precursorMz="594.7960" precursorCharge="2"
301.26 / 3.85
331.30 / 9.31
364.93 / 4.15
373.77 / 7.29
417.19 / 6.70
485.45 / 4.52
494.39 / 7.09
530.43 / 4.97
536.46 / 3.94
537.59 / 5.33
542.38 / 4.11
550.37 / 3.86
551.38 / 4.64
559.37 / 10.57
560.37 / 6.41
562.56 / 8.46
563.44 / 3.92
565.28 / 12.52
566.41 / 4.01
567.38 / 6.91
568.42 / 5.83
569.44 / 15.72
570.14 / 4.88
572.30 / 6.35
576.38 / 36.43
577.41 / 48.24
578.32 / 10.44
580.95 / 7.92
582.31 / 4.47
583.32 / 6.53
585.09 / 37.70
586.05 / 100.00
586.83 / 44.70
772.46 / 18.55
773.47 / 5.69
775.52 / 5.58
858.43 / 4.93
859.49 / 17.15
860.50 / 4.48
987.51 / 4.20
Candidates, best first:
1. NSQSPVSSAPSK: 0.99
Modifications: none; Formula: C48H81N15O20; Calculated mass: 1187.5782 Da; Share of listed intensity explained: 44%; Neutral mass: 1187.577 Da
Annotated peaks: 331.30 is y3+, 417.19 is b4+, 494.39 is y10++, 559.37 is y6-NH3+, 576.38 is y6+, 586.05 is precursor-H2O++, 772.46 is y8+, 773.47 is y8+ iso1, 858.43 is b9+, 859.49 is y9+, 860.50 is y9+ iso1, 987.51 is y10+

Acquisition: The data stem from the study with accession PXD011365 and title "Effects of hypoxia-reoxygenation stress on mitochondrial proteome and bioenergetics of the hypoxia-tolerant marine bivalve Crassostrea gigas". Organism of origin: Magallana gigas. The proteins had been digested by trypsin. Fragment masses are of low resolution, good to about 0.5 m/z.